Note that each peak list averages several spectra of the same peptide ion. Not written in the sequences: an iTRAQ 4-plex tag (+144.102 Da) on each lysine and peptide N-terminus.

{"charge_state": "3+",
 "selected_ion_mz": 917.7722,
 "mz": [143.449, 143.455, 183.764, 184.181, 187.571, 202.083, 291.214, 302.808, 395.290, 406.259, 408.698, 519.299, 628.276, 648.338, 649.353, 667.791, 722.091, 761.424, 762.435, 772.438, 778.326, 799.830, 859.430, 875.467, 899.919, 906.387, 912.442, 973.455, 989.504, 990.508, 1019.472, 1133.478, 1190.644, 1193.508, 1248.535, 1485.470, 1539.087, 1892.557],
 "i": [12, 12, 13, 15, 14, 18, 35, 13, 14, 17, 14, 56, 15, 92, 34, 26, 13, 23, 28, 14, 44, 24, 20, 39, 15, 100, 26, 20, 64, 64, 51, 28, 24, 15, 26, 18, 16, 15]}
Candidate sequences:
* DSNTSEQLNNSNNSLNNLENNK [90%]
Modified residues: only the fixed ones
Molecular formula: C103[13C]6H179N35[15N]2O46
Monoisotopic mass: 2750.2947 Da
Cleavages seen: 9 of 21
Order not shown by the fragments: D1-E6, N9-L15
Fragment ions: 202.083 [internal SN]; 291.214 [y1]; 519.299 [y3]; 648.338 [y4]; 761.424 [y5]; 778.326 [b6]; 875.467 [y6]; 906.387 [b7]; 989.504 [y7]; 990.508 [y7 M+1]; 1019.472 [b8]

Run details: The biological material was derived from Plasmodium falciparum. Fragmentation was done with HCD.